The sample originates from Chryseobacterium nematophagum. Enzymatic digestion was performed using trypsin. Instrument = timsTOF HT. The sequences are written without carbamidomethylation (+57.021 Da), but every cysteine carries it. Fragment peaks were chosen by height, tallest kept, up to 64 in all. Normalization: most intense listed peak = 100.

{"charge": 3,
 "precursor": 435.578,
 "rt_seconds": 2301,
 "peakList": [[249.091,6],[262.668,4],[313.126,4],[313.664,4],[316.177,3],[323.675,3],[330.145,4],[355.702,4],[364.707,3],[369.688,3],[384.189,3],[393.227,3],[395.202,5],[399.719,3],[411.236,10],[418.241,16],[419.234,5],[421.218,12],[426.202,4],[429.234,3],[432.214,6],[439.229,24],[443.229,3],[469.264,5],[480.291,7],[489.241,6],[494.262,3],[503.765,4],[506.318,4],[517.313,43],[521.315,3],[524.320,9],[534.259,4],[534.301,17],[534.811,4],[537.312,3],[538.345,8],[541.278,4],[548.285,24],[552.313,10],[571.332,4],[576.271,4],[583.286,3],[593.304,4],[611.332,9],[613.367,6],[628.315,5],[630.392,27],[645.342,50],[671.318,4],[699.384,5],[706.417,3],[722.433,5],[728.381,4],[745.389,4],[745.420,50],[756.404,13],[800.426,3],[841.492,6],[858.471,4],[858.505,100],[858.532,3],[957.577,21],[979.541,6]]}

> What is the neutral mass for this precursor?
Applying (m/z − 1.00728) × 3 yields 1303.712 Da.

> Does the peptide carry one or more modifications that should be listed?
Yes, report oxidation on M2.

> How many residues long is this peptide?
It contains 11 residues.

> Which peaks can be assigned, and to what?
- 418.241: y3+ +KDR
- 517.313: y4+ +V
- 630.392: y5+ +I
- 745.420: y6+ +D
- 858.505: y7+ +L
- 957.577: y8+ +V
- 613.367: y5-NH3+
- 330.145: b3-H2O+
- 249.091: internal-M[Oxidation]T
- 429.234: internal-TVLD

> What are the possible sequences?
VM[Oxidation]TVLDIVKDR
ID confidence: secure, 99%

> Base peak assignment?
m/z 858.505, ion y7+, the last 7 residues (LDIVKDR), charge 1+.

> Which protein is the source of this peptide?
GLPGLI family protein (D1631_03430, A0A3M7TBY3), residues 48 to 58 (not unique: other genes encoding it, 1).